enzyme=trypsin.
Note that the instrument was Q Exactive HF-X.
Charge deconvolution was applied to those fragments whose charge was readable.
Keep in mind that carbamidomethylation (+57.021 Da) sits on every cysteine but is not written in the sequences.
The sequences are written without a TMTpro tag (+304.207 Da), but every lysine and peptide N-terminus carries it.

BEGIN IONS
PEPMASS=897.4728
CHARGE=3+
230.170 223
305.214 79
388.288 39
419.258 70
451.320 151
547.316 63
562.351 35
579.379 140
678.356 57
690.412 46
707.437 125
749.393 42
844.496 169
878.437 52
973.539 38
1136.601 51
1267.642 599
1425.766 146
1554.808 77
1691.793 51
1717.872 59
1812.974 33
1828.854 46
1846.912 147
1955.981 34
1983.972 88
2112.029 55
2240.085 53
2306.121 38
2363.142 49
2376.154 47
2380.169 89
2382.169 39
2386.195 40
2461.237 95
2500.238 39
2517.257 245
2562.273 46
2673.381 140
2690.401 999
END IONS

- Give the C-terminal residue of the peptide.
  K, lysine.

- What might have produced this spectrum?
  1. NQMAEKDEYEHQQK - very high

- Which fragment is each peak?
  305.214: intact tag
419.258: b1
451.320: y1
547.316: b2
562.351: y2-NH3
579.379: y2
678.356: b3
690.412: y3-NH3
707.437: y3
749.393: b4
844.496: y4
878.437: b5
973.539: y5
1136.601: y6
1425.766: b7
1554.808: b8
1717.872: b9
1812.974: y9
1846.912: b10
1955.981: a11
1983.972: b11
2112.029: b12
2240.085: b13
2690.401: prec

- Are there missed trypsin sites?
  missed=1; after K6.

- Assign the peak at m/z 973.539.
  The annotation at m/z 973.539 is y5, which stands for the last 5 residues (EHQQK), charge 1+.